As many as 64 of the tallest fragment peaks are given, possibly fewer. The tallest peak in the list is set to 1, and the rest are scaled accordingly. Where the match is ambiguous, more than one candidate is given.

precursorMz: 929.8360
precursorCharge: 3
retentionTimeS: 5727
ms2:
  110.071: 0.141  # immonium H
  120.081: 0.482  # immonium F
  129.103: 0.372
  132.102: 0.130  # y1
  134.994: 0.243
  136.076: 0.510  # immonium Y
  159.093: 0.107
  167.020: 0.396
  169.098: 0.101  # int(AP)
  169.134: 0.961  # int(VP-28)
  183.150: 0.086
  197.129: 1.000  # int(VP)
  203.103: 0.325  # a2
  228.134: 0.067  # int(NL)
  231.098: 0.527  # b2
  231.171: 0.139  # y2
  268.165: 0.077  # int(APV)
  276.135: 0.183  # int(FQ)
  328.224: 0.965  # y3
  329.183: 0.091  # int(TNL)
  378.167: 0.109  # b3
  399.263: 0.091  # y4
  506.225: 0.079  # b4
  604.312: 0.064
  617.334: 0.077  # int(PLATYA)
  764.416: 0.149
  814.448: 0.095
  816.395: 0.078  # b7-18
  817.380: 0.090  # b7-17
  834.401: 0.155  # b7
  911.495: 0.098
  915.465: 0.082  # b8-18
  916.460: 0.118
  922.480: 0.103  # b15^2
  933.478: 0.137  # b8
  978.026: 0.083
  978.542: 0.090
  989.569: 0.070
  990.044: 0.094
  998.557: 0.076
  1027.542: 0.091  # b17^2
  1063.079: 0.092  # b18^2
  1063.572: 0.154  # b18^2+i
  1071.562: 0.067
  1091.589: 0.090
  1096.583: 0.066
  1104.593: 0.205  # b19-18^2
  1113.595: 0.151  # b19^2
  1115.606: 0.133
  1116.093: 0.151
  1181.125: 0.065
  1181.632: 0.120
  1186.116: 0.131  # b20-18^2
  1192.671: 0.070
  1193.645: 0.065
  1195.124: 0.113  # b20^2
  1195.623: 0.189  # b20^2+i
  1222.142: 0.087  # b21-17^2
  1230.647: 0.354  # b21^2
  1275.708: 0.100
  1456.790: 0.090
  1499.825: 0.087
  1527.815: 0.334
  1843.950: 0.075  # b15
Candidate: TEFQTNLVPYPRIHFPLATYAPVI [99%]
PTMs: none | Chemical formula: C134H199N31O34 | Calculated mass: 2786.4796 Da | Precursor mass error: +2.4 ppm | Backbone bonds with an ion: 13 of 23 | Residues whose order the peaks leave open: T1-E2, T5-L7, P9-F15, P16-L17

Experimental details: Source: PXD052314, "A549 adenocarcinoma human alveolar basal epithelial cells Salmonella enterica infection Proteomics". Organisms in this study: Escherichia coli and Homo sapiens. The sample: strain: A549; material: cells. The experiment did not involve protease digestion of the sample. MS instrument: Orbitrap Exploris 480 | fragmentation: HCD.